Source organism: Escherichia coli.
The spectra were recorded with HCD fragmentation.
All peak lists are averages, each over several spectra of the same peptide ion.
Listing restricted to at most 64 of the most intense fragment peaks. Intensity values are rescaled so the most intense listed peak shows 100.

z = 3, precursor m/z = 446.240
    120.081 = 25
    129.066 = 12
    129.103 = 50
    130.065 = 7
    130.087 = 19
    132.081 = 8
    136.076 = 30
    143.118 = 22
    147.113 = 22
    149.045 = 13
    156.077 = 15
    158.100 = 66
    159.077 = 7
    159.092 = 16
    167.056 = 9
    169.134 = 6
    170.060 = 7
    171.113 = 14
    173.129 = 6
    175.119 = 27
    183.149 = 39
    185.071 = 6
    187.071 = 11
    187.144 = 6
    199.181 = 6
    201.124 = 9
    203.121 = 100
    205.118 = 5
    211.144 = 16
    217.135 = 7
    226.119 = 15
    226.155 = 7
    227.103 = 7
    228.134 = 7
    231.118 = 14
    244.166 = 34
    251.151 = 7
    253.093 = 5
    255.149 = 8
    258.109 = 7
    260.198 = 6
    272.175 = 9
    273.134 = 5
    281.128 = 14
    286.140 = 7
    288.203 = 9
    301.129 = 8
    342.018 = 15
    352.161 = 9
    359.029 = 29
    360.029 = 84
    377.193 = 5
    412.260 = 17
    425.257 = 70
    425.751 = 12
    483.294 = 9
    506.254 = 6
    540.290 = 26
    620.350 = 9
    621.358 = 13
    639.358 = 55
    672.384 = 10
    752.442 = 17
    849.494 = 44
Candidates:
* MVAGEPIVDHIR - 0.99
Modifications: none
Monoisotopic mass: 1335.6969 Da
Source protein: Hydrogenase-2 small chain (hybO, P69741)
Organism: Escherichia coli
Matched peaks: 175.119 y_1 | 203.121 a_2 | 228.134 internal VAG | 231.118 b_2 | 258.109 internal AGE | 288.203 y_2 | 352.161 internal VDH | 540.290 y_4 | 639.358 y_5 | 752.442 y_6 | 849.494 y_7